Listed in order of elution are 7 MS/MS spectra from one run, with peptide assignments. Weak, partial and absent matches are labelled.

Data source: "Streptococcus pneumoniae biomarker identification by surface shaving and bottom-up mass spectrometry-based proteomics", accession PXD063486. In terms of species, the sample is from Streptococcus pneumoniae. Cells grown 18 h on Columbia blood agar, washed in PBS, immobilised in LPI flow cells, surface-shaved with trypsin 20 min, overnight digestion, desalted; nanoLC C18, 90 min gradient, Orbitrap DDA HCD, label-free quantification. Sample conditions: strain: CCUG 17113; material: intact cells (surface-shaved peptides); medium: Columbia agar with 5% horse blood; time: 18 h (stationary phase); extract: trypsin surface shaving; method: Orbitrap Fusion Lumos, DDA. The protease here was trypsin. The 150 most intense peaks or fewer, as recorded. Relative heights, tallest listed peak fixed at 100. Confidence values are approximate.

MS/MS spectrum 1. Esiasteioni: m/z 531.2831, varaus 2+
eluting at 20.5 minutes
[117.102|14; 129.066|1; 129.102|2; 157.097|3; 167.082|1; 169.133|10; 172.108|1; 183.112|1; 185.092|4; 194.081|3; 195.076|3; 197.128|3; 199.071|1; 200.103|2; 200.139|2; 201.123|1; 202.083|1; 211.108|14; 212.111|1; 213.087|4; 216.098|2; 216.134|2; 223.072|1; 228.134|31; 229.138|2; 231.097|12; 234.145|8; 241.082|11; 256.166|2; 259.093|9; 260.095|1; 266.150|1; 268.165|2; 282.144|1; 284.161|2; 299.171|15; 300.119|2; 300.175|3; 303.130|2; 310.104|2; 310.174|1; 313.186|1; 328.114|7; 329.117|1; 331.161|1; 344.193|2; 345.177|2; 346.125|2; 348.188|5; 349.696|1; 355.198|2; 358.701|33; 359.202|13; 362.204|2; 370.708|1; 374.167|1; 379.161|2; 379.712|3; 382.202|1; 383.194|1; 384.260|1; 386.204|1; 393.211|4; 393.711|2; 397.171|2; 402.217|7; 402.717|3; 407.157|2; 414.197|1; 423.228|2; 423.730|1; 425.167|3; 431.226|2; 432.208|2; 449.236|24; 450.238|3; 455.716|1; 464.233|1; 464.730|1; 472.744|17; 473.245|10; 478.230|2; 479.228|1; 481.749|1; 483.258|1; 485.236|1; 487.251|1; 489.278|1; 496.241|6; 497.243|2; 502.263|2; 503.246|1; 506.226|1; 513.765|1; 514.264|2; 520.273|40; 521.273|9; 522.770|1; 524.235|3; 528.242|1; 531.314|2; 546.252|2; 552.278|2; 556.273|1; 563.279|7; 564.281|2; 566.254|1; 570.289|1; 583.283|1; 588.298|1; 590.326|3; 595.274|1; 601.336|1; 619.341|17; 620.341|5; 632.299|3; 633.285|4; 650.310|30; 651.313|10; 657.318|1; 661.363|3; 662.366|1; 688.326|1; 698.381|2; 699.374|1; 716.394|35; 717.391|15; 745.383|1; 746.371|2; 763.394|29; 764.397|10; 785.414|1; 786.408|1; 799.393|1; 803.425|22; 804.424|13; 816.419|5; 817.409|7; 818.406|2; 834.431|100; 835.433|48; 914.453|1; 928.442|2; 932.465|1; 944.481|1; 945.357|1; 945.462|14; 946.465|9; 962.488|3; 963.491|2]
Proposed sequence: VQALSNTNSK
How sure: high
Mods: none
Calculated monoisotopic mass: 1060.5513 Da
Precursor mass error: +0.3 ppm
Intensity explained: 52%
Observed mass: 1060.552 Da
Interpreted peaks: 129.10 -> y1-18 | 172.11 -> int QA-28 | 183.11 -> int LS-18 | 200.10 -> int QA | 200.14 -> a2 | 201.12 -> int LS | 202.08 -> int SN | 211.11 -> b2-17 | 212.11 -> b2-17 M+1 | 216.10 -> int NT | 216.13 -> y2-18 | 228.13 -> b2 | 229.14 -> b2 M+1 | 234.15 -> y2 | 282.14 -> y5^2 | 299.17 -> b3 | 300.18 -> b3 M+1 | 303.13 -> int SNT | 313.19 -> int QAL | 331.16 -> y3-17 | 348.19 -> y3 | 382.20 -> y7^2 | 386.20 -> int ALSN | 431.23 -> y4-18 | 432.21 -> y4-17 | 449.24 -> y4 | 450.24 -> y4 M+1 | 472.74 -> y9-18^2 | 473.25 -> y9-18^2 M+1 | 481.75 -> y9^2 | 522.77 -> p-17^2 | 546.25 -> y5-17 | 563.28 -> y5 | 564.28 -> y5 M+1 | 632.30 -> y6-18 | 633.29 -> y6-17 | 650.31 -> y6 | 651.31 -> y6 M+1 | 745.38 -> y7-18 | 746.37 -> y7-17 | 763.39 -> y7 | 764.40 -> y7 M+1 | 816.42 -> y8-18 | 817.41 -> y8-17 | 818.41 -> y8-17 M+1 | 834.43 -> y8 | 835.43 -> y8 M+1 | 944.48 -> y9-18 | 945.46 -> y9-17 | 946.47 -> y9-17 M+1 | 962.49 -> y9 | 963.49 -> y9 M+1

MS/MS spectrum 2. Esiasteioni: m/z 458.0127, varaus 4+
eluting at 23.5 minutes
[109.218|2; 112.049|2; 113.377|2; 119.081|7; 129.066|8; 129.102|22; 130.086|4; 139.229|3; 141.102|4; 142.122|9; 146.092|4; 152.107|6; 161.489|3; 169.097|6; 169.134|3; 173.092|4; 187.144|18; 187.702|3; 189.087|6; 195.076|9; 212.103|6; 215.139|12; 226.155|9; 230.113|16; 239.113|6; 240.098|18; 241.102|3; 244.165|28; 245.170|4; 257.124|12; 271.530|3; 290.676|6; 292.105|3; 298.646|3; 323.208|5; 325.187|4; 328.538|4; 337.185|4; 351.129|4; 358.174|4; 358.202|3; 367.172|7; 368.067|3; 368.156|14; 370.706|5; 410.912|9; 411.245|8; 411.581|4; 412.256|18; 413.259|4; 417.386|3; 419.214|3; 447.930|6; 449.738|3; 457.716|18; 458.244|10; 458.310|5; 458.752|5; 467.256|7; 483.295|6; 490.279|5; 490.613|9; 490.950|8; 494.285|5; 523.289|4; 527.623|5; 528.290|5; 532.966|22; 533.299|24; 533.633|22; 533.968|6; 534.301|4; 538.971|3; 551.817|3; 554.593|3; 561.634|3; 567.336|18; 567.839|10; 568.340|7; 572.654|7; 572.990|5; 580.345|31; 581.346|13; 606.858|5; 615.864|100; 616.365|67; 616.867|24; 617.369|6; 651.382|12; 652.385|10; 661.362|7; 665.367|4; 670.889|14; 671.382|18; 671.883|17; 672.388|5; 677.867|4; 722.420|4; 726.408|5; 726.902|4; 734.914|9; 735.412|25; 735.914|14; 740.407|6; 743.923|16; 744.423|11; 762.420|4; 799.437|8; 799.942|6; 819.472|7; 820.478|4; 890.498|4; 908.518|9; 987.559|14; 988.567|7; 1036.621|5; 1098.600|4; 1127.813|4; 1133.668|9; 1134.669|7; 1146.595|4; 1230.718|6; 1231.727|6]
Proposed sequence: LTQQQPPKAEKPAPAPK
How sure: high
Mods: none
Calculated monoisotopic mass: 1828.0207 Da
Precursor mass error: +0.6 ppm
Intensity explained: 64%
Observed mass: 1828.022 Da
Interpreted peaks: 129.10 -> y1-18 | 130.09 -> y1-17 | 141.10 -> int PA-28 | 169.10 -> int PA | 187.14 -> a2 | 212.10 -> int TQ-18 | 215.14 -> b2 | 226.16 -> y2-18 | 230.11 -> int TQ | 244.17 -> y2 | 245.17 -> y2 M+1 | 257.12 -> int QQ | 290.68 -> y6^2 | 323.21 -> int PPK | 325.19 -> b3-18 | 337.19 -> int PAPA | 358.17 -> int TQQ | 410.91 -> y12^3 | 411.25 -> y12^3 M+1 | 411.58 -> y12^3 M+2 | 412.26 -> y4 | 413.26 -> y4 M+1 | 483.30 -> y5 | 523.29 -> int PPKAE | 538.97 -> y15^3 | 567.34 -> y11^2 | 567.84 -> y11^2 M+1 | 568.34 -> y11^2 M+2 | 572.65 -> y16^3 | 572.99 -> y16^3 M+1 | 580.35 -> y6 | 581.35 -> y6 M+1 | 606.86 -> y12-18^2 | 615.86 -> y12^2 | 616.37 -> y12^2 M+1 | 616.87 -> y12^2 M+2 | 617.37 -> y12^2 M+3 | 651.38 -> int PPKAEK | 652.39 -> int PPKAEK M+1 | 665.37 -> b12-17^2 | 670.89 -> y13-18^2 | 671.38 -> y13-17^2 | 671.88 -> y13-17^2 M+1 | 672.39 -> y13-17^2 M+2 | 734.91 -> y14-18^2 | 735.41 -> y14-17^2 | 735.91 -> y14-17^2 M+1 | 743.92 -> y14^2 | 744.42 -> y14^2 M+1 | 799.44 -> y15-17^2 | 799.94 -> y15-17^2 M+1 | 819.47 -> y8-18 | 820.48 -> y8-18 M+1 | 908.52 -> y9 | 1036.62 -> y10 | 1133.67 -> y11 | 1134.67 -> y11 M+1 | 1230.72 -> y12 | 1231.73 -> y12 M+1

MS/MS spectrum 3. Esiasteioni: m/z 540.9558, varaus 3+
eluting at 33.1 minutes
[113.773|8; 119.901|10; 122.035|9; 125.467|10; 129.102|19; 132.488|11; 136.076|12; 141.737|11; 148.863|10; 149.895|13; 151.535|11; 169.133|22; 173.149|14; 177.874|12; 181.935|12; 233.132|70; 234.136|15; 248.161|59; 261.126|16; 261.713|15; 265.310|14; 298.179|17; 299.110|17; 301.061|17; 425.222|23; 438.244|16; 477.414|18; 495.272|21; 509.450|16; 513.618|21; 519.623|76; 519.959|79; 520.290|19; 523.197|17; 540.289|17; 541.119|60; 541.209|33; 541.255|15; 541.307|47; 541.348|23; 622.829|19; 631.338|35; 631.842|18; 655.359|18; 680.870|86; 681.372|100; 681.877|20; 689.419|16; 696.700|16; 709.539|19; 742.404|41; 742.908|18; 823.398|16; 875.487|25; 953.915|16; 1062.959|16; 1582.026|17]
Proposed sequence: M(ox)IVEEKADKALETK
How sure: fairly high
Mods: oxidation on M1
Calculated monoisotopic mass: 1619.8440 Da
Precursor mass error: +1.0 ppm
Intensity explained: 48%
Observed mass: 1619.846 Da
Interpreted peaks: 129.10 -> y1-18 | 233.13 -> a2 | 234.14 -> a2 M+1 | 248.16 -> y2 | 261.13 -> b2 | 438.24 -> y8^2 | 519.62 -> p-64^3 | 519.96 -> p-64^3 M+1 | 520.29 -> p-64^3 M+2 | 622.83 -> b11^2 | 631.34 -> y11^2 | 631.84 -> y11^2 M+1 | 680.87 -> y12^2 | 681.37 -> y12^2 M+1 | 681.88 -> y12^2 M+2 | 689.42 -> y6 | 875.49 -> y8

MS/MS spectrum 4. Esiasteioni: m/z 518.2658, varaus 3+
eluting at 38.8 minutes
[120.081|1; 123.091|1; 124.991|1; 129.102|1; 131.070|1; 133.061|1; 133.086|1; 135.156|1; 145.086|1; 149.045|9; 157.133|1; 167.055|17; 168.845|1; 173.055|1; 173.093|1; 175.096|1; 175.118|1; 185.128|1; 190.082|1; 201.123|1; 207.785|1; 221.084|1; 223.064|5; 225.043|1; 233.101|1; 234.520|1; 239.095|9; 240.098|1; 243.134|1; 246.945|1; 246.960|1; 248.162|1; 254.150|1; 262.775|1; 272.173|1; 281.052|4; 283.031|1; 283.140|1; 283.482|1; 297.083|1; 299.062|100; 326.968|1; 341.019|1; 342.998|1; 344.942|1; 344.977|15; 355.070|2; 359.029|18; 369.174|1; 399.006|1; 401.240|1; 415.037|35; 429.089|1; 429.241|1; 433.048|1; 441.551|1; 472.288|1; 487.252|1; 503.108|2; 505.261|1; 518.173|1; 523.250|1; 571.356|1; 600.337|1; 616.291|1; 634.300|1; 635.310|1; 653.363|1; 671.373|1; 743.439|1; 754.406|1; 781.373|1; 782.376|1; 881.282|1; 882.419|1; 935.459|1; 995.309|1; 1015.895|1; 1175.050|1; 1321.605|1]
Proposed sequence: AKAITDATFEQETK
How sure: low
Observed mass: 1551.776 Da
Interpreted peaks: 120.08 -> immonium F | 129.10 -> y1-18 | 248.16 -> y2 | 254.15 -> b3-17 | 487.25 -> y4-18 | 505.26 -> y4 | 600.34 -> b6 | 616.29 -> y5-18 | 634.30 -> y5 | 653.36 -> b7-18 | 671.37 -> b7 | 754.41 -> b8-18 | 781.37 -> y6 | 782.38 -> y6 M+1 | 882.42 -> y7 | 935.46 -> y8-18

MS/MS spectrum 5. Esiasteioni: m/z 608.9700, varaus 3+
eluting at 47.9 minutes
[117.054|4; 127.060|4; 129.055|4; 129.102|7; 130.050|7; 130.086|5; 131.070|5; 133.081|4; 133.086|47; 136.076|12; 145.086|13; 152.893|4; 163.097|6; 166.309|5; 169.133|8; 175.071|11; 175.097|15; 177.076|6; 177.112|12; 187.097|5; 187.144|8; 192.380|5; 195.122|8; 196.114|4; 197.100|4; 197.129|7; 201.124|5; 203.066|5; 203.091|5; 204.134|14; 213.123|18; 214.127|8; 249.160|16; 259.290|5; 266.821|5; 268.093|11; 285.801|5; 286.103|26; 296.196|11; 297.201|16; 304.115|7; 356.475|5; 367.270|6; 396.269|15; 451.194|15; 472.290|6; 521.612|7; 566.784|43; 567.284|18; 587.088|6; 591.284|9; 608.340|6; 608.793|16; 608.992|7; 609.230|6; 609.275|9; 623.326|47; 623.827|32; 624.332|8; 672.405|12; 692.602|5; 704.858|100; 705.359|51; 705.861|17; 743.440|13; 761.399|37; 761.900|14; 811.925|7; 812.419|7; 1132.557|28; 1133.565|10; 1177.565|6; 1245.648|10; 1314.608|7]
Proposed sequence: DSTLYLGETRVEQEGK
How sure: fairly high
Mods: none
Calculated monoisotopic mass: 1823.8901 Da
Precursor mass error: -1.1 ppm
Intensity explained: 53%
Observed mass: 1823.888 Da
Interpreted peaks: 129.10 -> y1-18 | 130.09 -> y1-17 | 136.08 -> immonium Y | 175.07 -> a2 | 203.07 -> b2 | 204.13 -> y2 | 286.10 -> b3-18 | 304.12 -> b3 | 566.78 -> y10^2 | 567.28 -> y10^2 M+1 | 623.33 -> y11^2 | 623.83 -> y11^2 M+1 | 624.33 -> y11^2 M+2 | 704.86 -> y12^2 | 705.36 -> y12^2 M+1 | 705.86 -> y12^2 M+2 | 761.40 -> y13^2 | 761.90 -> y13^2 M+1 | 811.93 -> y14^2 | 1132.56 -> y10 | 1133.57 -> y10 M+1 | 1245.65 -> y11

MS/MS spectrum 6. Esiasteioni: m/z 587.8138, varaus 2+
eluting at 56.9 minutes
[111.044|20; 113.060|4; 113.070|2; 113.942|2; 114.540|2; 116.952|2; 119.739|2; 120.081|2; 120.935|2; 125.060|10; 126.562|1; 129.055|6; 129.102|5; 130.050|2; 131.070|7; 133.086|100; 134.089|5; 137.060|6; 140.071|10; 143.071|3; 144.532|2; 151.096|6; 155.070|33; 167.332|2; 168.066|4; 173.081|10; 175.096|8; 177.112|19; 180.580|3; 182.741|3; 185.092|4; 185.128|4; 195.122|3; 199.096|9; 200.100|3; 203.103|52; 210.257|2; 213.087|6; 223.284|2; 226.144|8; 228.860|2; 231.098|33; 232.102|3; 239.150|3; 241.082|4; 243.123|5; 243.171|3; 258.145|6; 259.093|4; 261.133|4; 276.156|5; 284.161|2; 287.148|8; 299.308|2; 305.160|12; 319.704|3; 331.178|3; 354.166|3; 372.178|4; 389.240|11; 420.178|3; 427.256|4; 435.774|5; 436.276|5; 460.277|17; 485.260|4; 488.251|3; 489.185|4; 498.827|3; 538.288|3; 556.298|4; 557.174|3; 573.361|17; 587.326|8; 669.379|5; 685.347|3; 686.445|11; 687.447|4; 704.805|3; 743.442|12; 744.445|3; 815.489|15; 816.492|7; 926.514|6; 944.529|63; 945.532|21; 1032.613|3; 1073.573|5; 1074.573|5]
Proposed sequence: TEEELLALEK
How sure: high
Mods: none
Calculated monoisotopic mass: 1173.6129 Da
Precursor mass error: +0.1 ppm
Intensity explained: 42%
Observed mass: 1173.613 Da
Interpreted peaks: 129.10 -> y1-18 | 203.10 -> a2 | 213.09 -> b2-18 | 231.10 -> b2 | 232.10 -> b2 M+1 | 258.15 -> y2-18 | 276.16 -> y2 | 354.17 -> int EEL-18 | 372.18 -> int EEL | 389.24 -> y3 | 427.26 -> int ELLA | 460.28 -> y4 | 485.26 -> int EELL | 489.19 -> b4 | 573.36 -> y5 | 686.45 -> y6 | 687.45 -> y6 M+1 | 815.49 -> y7 | 816.49 -> y7 M+1 | 926.51 -> y8-18 | 944.53 -> y8 | 945.53 -> y8 M+1 | 1073.57 -> y9 | 1074.57 -> y9 M+1

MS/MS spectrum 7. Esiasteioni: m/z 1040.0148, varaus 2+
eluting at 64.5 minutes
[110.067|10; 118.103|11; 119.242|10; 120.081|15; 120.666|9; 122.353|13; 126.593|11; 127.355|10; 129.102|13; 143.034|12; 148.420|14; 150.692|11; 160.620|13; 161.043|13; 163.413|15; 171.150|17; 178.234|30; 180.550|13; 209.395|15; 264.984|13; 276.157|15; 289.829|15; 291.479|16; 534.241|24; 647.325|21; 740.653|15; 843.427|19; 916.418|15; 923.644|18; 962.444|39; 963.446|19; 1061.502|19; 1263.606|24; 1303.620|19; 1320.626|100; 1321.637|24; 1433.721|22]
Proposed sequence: VVFGENIGTTVSNNIEEKE
How sure: fairly high
Mods: none
Calculated monoisotopic mass: 2078.0168 Da
Precursor mass error: -0.8 ppm
Intensity explained: 49%
Observed mass: 2078.015 Da
Interpreted peaks: 120.08 -> immonium F | 171.15 -> a2 | 276.16 -> y2 | 534.24 -> y4 | 647.33 -> y5 | 962.44 -> y8 | 963.45 -> y8 M+1 | 1061.50 -> y9 | 1263.61 -> y11 | 1320.63 -> y12 | 1321.64 -> y12 M+1 | 1433.72 -> y13